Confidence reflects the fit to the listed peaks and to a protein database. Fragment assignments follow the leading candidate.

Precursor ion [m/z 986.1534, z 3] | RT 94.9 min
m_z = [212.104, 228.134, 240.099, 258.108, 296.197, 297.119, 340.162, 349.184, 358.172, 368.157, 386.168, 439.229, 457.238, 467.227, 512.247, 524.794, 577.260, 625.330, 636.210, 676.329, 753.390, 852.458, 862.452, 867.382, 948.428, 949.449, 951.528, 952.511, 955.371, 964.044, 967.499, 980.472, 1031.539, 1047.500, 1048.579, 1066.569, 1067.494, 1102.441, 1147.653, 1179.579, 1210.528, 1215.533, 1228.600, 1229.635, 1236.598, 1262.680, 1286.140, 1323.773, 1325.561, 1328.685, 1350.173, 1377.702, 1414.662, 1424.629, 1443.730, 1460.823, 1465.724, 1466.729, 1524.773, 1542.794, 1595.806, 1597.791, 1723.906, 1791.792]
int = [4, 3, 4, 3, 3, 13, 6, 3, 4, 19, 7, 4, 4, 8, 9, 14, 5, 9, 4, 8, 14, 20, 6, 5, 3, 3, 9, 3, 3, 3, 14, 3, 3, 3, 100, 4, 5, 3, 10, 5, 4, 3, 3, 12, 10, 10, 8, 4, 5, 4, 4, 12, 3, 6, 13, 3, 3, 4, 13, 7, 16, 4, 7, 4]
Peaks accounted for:
* 349.184 = y3
* 512.247 = y4
* 625.330 = y5
* 753.390 = y6
* 852.458 = y7
* 951.528 = y8
* 1048.579 = y9
* 524.794 = y9^2
* 1147.653 = y10
* 1262.680 = y11
* 1377.702 = y12
* 1524.773 = y13
* 1595.806 = y14
* 1723.906 = y15
* 862.452 = y15^2
* 1236.598 = y21^2
* 1286.140 = y22^2
* 1350.173 = y24^2
* 258.108 = b3
* 386.168 = b5
* 240.099 = b3-H2O
* 297.119 = b4-H2O
* 368.157 = b5-H2O
* 467.227 = b6-H2O
* 955.371 = b10-H2O
* 1102.441 = b11-H2O
* 1414.662 = b14-H2O
* 1791.792 = b17-H2O
* 358.172 = a5
* 980.472 = prec-NH3^3
* 228.134 = int(VQ)
* 296.197 = int(VPV)
Sequences that fit:
1. EGAGAVDEEDFIKAFDDVPVVQIYSSR (near certain)
Mods: none | Formula: C131H198N32O46 | Theoretical neutral mass: 2955.4138 Da | Mass error: +8.3 ppm | Share of listed intensity explained: 69% | Bonds covered: 16 of 26 | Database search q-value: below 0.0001 | From protein: CLIP-associating protein 1 (CLASP1, Q7Z460) | Location: 292-318 | Taxon: Homo sapiens

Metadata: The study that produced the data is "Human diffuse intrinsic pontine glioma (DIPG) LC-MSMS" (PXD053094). organism=Homo sapiens. Protein cleavage by trypsin. Instrument: Q Exactive HF; fragmentation: HCD.